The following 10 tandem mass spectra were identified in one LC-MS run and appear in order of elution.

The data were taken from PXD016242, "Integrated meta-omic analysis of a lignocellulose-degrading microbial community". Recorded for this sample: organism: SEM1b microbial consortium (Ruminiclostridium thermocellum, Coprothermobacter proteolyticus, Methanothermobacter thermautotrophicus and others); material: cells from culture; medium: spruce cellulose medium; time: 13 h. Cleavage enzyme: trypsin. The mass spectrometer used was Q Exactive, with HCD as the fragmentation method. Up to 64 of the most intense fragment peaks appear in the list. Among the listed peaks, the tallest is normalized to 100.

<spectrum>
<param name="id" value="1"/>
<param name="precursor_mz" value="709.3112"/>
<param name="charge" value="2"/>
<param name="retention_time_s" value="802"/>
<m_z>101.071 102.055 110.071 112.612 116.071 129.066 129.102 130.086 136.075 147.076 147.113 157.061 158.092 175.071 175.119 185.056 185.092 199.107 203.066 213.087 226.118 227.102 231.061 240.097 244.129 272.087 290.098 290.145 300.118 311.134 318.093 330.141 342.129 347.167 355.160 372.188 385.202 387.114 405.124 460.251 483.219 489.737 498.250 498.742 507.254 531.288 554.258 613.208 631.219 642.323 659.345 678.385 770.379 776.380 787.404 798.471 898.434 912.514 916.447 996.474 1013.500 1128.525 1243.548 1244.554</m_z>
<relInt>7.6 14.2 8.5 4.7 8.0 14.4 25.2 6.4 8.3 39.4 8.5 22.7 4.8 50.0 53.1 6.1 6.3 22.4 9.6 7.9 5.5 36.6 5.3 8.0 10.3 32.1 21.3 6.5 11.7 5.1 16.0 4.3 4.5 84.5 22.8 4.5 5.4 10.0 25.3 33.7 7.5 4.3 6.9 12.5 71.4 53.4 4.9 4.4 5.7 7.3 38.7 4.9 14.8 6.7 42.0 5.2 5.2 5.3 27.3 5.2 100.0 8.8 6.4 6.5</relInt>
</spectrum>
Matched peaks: 175.119: y1, 290.145: y2, 347.167: y3, 460.251: y4, 531.288: y5, 659.345: y6, 787.404: y7, 916.447: y8, 1013.500: y9, 507.254: y9²⁺, 1128.525: y10, 1243.548: y11, 175.071: b2, 290.098: b3, 405.124: b4, 631.219: b6, 158.092: y1-NH3, 330.141: y3-NH3, 642.323: y6-NH3, 770.379: y7-NH3, 385.202: y7-H2O²⁺, 898.434: y8-H2O, 996.474: y9-NH3, 498.250: y9-H2O²⁺, 498.742: y9-NH3²⁺, 157.061: b2-H2O, 272.087: b3-H2O, 387.114: b4-H2O, 613.208: b6-H2O, 147.076: a2, 185.056: internal SD-H2O, 185.092: internal DP-CO, 199.107: internal PE-CO, 203.066: internal SD, 213.087: internal DP, 227.102: internal PE, 231.061: internal DD, 318.093: internal SDD, 342.129: internal DPE, 355.160: internal PEQ, 483.219: internal PEQQ, 554.258: internal PEQQA, 101.071: immonium Q, 102.055: immonium E, 1244.554: y11+i
Proposed peptide: SSDDPEQQAIGDR, probability 99%

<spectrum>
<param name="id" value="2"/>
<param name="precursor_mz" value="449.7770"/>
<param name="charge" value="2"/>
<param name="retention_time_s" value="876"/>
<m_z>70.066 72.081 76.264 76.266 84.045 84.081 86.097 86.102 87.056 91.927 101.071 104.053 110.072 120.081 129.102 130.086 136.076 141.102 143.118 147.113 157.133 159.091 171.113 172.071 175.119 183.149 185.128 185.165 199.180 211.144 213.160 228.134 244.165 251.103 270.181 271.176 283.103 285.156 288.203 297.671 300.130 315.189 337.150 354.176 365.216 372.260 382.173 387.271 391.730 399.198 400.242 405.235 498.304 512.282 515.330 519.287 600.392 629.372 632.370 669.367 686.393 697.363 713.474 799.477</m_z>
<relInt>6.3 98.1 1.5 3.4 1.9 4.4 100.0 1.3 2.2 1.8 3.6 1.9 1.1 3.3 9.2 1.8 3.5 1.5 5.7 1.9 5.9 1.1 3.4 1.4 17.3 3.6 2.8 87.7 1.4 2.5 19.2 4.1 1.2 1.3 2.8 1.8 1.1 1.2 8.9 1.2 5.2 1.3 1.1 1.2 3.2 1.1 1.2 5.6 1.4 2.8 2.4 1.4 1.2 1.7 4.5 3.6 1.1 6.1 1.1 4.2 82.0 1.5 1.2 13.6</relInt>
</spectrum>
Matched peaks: 175.119: y1, 288.203: y2, 387.271: y3, 515.330: y4, 629.372: y5, 315.189: y5²⁺, 686.393: y6, 799.477: y7, 400.242: y7²⁺, 213.160: b2, 270.181: b3, 512.282: b5, 271.176: y2-NH3, 498.304: y4-NH3, 669.367: y6-NH3, 391.730: y7-NH3²⁺, 185.165: a2, 143.118: internal LG-CO, 171.113: internal LG, 172.071: internal GN, 228.134: internal QV, 285.156: internal LGN, 300.130: internal GNQ, 399.198: internal GNQV, 72.081: immonium V, 84.045: immonium Q-NH3, 86.097: immonium L/I, 87.056: immonium N, 101.071: immonium Q
Proposed peptide: VLGNQVIR, probability 99%

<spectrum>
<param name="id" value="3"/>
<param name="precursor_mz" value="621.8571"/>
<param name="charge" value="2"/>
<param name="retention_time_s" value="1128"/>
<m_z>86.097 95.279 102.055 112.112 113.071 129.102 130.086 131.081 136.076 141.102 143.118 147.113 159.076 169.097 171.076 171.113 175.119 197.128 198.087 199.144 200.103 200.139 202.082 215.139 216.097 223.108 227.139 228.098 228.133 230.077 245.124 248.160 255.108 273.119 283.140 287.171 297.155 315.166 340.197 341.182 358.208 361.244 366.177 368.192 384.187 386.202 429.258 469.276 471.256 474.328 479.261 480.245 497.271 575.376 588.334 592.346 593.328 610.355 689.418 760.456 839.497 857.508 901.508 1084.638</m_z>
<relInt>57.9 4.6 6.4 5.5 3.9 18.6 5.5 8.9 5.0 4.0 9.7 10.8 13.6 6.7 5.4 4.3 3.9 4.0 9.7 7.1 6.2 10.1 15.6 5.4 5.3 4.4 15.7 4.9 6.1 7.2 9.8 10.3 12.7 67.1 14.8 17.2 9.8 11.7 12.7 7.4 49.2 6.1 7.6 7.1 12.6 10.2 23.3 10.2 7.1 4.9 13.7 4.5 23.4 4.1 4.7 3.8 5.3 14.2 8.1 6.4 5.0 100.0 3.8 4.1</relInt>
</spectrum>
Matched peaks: 147.113: y1, 248.160: y2, 361.244: y3, 474.328: y4, 575.376: y5, 689.418: y6, 760.456: y7, 857.508: y8, 429.258: y8²⁺, 1084.638: y11, 159.076: b2, 216.097: b3, 273.119: b4, 386.202: b5, 129.102: y1-H2O, 130.086: y1-NH3, 839.497: y8-H2O, 198.087: b3-H2O, 255.108: b4-H2O, 368.192: b5-H2O, 131.081: a2, 245.124: a4, 358.208: a5, 141.102: internal PA-CO, 143.118: internal GI-CO, 169.097: internal PA, 171.113: internal GI, 197.128: internal TL-H2O, 202.082: internal SGG, 215.139: internal TL, 228.133: internal GGI, 283.140: internal PAN, 315.166: internal SGGI, 384.187: internal PANT, 497.271: internal PANTL, 610.355: internal PANTLI, 86.097: immonium L/I
Proposed peptide: ASGGIPANTLITK, probability 99%

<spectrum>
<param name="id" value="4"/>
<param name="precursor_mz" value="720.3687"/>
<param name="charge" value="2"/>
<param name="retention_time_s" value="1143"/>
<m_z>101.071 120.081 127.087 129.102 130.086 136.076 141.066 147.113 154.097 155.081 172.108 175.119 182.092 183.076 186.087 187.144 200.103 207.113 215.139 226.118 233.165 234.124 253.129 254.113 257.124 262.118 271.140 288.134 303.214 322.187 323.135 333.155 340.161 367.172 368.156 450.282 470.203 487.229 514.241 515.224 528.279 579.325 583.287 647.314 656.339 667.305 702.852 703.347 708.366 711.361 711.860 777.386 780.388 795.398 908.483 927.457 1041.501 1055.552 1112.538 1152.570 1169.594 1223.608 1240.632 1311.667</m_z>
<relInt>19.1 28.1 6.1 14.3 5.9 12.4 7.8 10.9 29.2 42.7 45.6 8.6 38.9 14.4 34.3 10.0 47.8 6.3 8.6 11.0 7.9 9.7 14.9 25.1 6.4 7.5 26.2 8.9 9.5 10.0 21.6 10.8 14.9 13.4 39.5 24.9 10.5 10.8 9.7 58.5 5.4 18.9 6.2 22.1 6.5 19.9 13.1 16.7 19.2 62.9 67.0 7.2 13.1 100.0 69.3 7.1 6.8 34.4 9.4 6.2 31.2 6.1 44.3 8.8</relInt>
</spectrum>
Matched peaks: 147.113: y1, 303.214: y2, 450.282: y3, 579.325: y4, 708.366: y5, 795.398: y6, 908.483: y7, 1055.552: y8, 528.279: y8²⁺, 1169.594: y9, 1240.632: y10, 1311.667: y11, 656.339: y11²⁺, 200.103: b2, 271.140: b3, 647.314: b11²⁺, 129.102: y1-H2O, 130.086: y1-NH3, 777.386: y6-H2O, 1152.570: y9-NH3, 1223.608: y10-NH3, 182.092: b2-H2O, 183.076: b2-NH3, 253.129: b3-H2O, 254.113: b3-NH3, 367.172: b4-H2O, 368.156: b4-NH3, 514.241: b5-H2O, 515.224: b5-NH3, 101.071: a1, 172.108: a2, 711.361: p-H2O²⁺, 711.860: p-NH3²⁺, 186.087: internal AN, 234.124: internal NF-CO, 257.124: internal AAN, 262.118: internal NF, 333.155: internal ANF, 120.081: immonium F
Proposed peptide: QAANFLSEEFRK, probability 99%

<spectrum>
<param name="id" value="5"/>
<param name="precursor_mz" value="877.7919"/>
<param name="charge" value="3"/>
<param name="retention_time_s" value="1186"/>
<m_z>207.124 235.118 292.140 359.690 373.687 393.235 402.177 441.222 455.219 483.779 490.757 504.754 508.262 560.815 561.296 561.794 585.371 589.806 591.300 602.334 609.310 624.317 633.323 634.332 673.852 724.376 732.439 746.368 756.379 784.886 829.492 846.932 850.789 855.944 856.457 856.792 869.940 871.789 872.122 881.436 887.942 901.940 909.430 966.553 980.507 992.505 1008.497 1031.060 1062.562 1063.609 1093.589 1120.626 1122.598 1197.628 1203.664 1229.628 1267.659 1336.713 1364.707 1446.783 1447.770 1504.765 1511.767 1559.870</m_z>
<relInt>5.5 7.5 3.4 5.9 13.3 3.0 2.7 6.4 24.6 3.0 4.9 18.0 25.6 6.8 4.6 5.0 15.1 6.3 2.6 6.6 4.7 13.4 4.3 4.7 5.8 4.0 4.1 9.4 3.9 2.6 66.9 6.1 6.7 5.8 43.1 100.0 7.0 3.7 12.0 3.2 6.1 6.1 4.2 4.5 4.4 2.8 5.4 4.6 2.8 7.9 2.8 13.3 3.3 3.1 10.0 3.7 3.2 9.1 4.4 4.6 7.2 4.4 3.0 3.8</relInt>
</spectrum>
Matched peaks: 585.371: y5, 732.439: y6, 829.492: y7, 966.553: y8, 483.779: y8²⁺, 1063.609: y9, 1120.626: y10, 560.815: y10²⁺, 1267.659: y11, 634.332: y11²⁺, 1062.562: y19²⁺, 393.235: b3, 508.262: b4, 609.310: b5, 746.368: b6, 373.687: b6²⁺, 909.430: b7, 455.219: b7²⁺, 1008.497: b8, 504.754: b8²⁺, 561.296: b9²⁺, 589.806: b10²⁺, 633.323: b11²⁺, 1364.707: b12, 756.379: b13²⁺, 784.886: b14²⁺, 901.940: b16²⁺, 1203.664: y11-CH4SO, 602.334: y11-CH4SO²⁺, 1446.783: y14-CH4SO, 1559.870: y15-CH4SO, 1229.628: y22-NH3²⁺, 591.300: b5-H2O, 624.317: b11-H2O²⁺, 673.852: b12-H2O²⁺, 1504.765: b14-CH4SO, 881.436: a7, 980.507: a8, 1336.713: a12, 856.457: p-CH4SO³⁺, 871.789: p-H2O³⁺, 872.122: p-NH3³⁺, 207.124: internal PH-CO, 235.118: internal PH, 292.140: internal GPH, 402.177: internal THY, 561.794: b9²⁺+i, 856.792: p-CH4SO³⁺+i
Proposed peptide: RVHDTHYVLGSVM[Oxidation]GPHPFPTIVR, probability 99%

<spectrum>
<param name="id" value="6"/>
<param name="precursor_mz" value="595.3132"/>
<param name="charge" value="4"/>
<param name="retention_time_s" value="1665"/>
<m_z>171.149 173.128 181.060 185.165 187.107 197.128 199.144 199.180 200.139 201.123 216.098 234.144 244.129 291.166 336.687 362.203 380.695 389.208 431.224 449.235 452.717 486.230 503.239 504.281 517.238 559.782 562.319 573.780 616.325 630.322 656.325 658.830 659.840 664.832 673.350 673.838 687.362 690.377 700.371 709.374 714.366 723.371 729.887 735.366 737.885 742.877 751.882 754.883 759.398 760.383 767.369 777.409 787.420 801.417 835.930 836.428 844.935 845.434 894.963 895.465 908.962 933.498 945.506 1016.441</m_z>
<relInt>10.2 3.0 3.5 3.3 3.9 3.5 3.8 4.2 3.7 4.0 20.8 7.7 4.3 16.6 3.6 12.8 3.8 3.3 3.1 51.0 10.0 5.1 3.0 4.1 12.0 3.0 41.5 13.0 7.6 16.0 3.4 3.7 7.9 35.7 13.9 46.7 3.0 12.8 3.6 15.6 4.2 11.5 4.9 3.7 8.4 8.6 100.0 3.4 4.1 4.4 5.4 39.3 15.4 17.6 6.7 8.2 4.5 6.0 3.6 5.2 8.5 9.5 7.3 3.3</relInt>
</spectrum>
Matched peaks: 234.144: y2, 291.166: y3, 362.203: y4, 449.235: y5, 562.319: y6, 690.377: y7, 777.409: y8, 389.208: y8²⁺, 933.498: y10, 486.230: b4, 452.717: b7²⁺, 517.238: b8²⁺, 573.780: b9²⁺, 630.322: b10²⁺, 673.838: b11²⁺, 723.371: b12²⁺, 751.882: b13²⁺, 801.417: b14²⁺, 844.935: b15²⁺, 908.962: b16²⁺, 431.224: y5-H2O, 673.350: y7-NH3, 336.687: y7-H2O²⁺, 759.398: y8-H2O, 760.383: y8-NH3, 380.695: y8-NH3²⁺, 1016.441: b8-NH3, 664.832: b11-H2O²⁺, 714.366: b12-H2O²⁺, 742.877: b13-H2O²⁺, 835.930: b15-H2O²⁺, 173.128: internal LS-CO, 187.107: internal SV, 201.123: internal LS, 216.098: internal SQ, 244.129: internal SVG, 836.428: b15-H2O²⁺+i, 845.434: b15²⁺+i
Proposed peptide: ERAEFRDELLSVGVSQISAGSK, probability 99%

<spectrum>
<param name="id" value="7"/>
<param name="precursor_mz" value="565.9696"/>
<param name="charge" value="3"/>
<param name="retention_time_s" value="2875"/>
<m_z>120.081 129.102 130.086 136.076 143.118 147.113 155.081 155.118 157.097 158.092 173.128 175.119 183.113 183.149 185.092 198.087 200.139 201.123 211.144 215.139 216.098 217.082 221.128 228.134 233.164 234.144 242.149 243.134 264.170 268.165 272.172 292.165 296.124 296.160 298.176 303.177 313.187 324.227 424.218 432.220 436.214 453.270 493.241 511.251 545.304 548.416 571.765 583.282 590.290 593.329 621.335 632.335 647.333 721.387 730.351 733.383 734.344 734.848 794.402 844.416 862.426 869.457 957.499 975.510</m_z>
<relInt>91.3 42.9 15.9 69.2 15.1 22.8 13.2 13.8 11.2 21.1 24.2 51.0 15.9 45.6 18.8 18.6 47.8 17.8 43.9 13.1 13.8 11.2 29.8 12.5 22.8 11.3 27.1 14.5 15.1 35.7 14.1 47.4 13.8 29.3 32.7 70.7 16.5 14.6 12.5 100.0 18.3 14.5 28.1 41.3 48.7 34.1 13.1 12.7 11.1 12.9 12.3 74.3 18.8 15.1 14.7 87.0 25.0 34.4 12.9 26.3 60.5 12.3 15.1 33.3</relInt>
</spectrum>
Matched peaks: 175.119: y1, 303.177: y3, 432.220: y4, 545.304: y5, 632.335: y6, 733.383: y7, 862.426: y8, 975.510: y9, 593.329: y11²⁺, 296.160: b3, 424.218: b4, 511.251: b5, 721.387: b7, 158.092: y1-NH3, 844.416: y8-H2O, 957.499: y9-H2O, 493.241: b5-H2O, 590.290: b6-H2O, 155.081: a2, 268.165: a3, 157.097: internal SP-CO, 173.128: internal SI-CO, 183.113: internal SI-H2O, 183.149: internal PL-CO, 185.092: internal SP, 198.087: internal QS-H2O, 201.123: internal SI, 211.144: internal PL, 215.139: internal LE-CO, 216.098: internal QS, 242.149: internal IQ, 243.134: internal LE, 298.176: internal SPL, 313.187: internal AIQ, 324.227: internal PLL, 453.270: internal PLLE
Proposed peptide: [Gln->pyro-Glu]-QAIQSPLLETSIEGAR, probability 99%

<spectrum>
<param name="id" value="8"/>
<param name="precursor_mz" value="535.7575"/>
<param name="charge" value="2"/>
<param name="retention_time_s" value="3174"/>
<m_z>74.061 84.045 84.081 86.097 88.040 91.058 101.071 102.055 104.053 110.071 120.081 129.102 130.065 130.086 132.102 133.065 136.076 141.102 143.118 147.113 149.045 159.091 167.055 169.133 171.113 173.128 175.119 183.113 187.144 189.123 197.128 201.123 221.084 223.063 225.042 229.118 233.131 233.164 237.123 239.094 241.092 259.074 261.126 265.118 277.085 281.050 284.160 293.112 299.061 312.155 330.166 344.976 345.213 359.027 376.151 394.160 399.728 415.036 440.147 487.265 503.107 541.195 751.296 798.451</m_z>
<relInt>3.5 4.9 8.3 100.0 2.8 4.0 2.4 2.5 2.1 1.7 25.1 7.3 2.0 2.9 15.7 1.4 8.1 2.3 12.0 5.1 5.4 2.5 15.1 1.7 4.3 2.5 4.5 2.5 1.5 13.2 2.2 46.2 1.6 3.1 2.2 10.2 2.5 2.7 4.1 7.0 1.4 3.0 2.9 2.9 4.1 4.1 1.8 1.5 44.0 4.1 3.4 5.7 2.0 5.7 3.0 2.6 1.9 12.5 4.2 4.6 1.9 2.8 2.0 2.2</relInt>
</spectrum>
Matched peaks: 132.102: y1, 189.123: y2, 229.118: b2, 330.166: b3, 171.113: y2-H2O, 312.155: b3-H2O, 751.296: b6-H2O, 88.040: a1, 201.123: a2, 233.131: internal M[Oxidation]L-CO, 237.123: internal TY-CO, 259.074: internal EM[Oxidation]-H2O, 261.126: internal M[Oxidation]L, 265.118: internal TY, 277.085: internal EM[Oxidation], 293.112: internal YE, 376.151: internal TYE-H2O, 394.160: internal TYE, 440.147: internal YEM[Oxidation], 541.195: internal TYEM[Oxidation], 74.061: immonium T, 84.045: immonium E-H2O, 86.097: immonium L/I, 102.055: immonium E, 104.053: immonium M, 136.076: immonium Y
Proposed peptide: DLTYEM[Oxidation]LGL, probability 98%

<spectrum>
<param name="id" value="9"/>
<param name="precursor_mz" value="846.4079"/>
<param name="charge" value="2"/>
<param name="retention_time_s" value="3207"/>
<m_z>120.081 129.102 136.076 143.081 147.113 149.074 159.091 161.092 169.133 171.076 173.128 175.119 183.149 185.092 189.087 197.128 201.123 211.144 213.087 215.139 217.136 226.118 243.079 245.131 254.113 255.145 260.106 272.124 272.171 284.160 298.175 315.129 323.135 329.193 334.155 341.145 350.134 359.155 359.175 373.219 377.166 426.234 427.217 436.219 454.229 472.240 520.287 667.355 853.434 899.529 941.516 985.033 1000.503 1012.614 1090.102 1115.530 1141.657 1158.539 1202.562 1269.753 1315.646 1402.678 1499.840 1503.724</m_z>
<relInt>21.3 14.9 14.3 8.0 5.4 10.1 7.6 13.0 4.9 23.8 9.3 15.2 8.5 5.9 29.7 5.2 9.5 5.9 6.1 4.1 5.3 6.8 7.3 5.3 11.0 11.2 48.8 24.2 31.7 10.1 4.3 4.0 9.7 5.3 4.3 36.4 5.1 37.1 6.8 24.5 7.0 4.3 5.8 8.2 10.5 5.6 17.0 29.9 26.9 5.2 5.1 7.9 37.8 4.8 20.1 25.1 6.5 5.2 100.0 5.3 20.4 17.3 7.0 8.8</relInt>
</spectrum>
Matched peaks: 175.119: y1, 272.171: y2, 373.219: y3, 520.287: y4, 667.355: y5, 853.434: y6, 1000.503: y7, 1115.530: y8, 1202.562: y9, 1315.646: y10, 1402.678: y11, 1503.724: y12, 189.087: b2, 377.166: b4, 255.145: y2-NH3, 171.076: b2-H2O, 272.124: b3-H2O, 359.155: b4-H2O, 472.240: b5-H2O, 161.092: a2, 173.128: internal SI-CO, 201.123: internal SI, 334.155: internal FW, 350.134: internal SDF, 120.081: immonium F, 159.091: immonium W
Proposed peptide: STTSISDFWFFTPR, probability 99%

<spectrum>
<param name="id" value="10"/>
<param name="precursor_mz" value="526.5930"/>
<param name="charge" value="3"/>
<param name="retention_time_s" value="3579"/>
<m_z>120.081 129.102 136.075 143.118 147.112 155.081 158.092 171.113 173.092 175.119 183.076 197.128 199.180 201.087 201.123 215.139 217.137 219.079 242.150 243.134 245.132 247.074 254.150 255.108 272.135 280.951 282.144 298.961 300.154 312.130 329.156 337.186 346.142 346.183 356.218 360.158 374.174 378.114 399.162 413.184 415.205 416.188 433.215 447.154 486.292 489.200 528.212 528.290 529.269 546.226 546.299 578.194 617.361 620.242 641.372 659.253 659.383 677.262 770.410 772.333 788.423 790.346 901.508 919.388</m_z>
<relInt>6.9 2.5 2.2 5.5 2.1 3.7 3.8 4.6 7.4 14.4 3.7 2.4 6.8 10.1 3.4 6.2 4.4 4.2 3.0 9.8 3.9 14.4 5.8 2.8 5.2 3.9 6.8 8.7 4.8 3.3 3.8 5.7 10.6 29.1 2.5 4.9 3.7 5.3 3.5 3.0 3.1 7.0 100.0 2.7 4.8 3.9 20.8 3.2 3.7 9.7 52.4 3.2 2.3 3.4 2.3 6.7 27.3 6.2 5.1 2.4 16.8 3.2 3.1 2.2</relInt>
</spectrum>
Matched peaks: 175.119: y1, 346.183: y3, 433.215: y4, 546.299: y5, 659.383: y6, 788.423: y7, 901.508: y8, 201.087: b2, 300.154: b3, 546.226: b5, 677.262: b6, 790.346: b7, 919.388: b8, 158.092: y1-NH3, 272.135: y2-NH3, 329.156: y3-NH3, 415.205: y4-H2O, 416.188: y4-NH3, 528.290: y5-H2O, 529.269: y5-NH3, 641.372: y6-H2O, 770.410: y7-H2O, 183.076: b2-H2O, 282.144: b3-H2O, 413.184: b4-H2O, 528.212: b5-H2O, 659.253: b6-H2O, 772.333: b7-H2O, 173.092: a2, 143.118: internal AV-CO, 171.113: internal AV, 201.123: internal LS, 215.139: internal LE-CO, 217.137: internal ML-CO, 219.079: internal MD-CO, 243.134: internal LE, 245.132: internal ML, 247.074: internal MD, 346.142: internal VMD, 356.218: internal LEL, 360.158: internal DML, 374.174: internal MLE, 378.114: internal MDM, 489.200: internal DMLE
Proposed peptide: EAVMDMLELLSGNR, probability 99%